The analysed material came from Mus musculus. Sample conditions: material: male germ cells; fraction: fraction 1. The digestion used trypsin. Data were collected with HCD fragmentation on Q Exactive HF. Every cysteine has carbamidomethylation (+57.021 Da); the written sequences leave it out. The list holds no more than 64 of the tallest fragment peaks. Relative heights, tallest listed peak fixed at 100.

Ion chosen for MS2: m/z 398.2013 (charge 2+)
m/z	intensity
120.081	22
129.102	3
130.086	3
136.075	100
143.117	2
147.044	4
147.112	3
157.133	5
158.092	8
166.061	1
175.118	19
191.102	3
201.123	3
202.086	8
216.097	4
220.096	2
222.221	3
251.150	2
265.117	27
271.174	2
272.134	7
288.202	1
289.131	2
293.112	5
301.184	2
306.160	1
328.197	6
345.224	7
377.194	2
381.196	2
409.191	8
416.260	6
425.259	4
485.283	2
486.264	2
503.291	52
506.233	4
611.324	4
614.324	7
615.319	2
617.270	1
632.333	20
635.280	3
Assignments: y1 +R (175.118) | y2 +L (288.202) | y3 +G (345.224) | y4 +A (416.260) | y5 +S (503.291) | y6 +E (632.333) | b2 +YE (293.112) | y1-NH3 (158.092) | y2-NH3 (271.174) | y3-NH3 (328.197) | y5-H2O (485.283) | y5-NH3 (486.264) | y6-H2O (614.324) | a2 (265.117) | int SAG (216.097) | immonium Y (136.075)
Top hit: YESAGLR
Probability: 99%
Modified residues: none
Elemental formula: C34H54N10O12
Explained intensity: 71%
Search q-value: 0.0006
Taxon: Mus musculus
Neutral mass: 794.388 Da
Order not fixed by the main ion series: none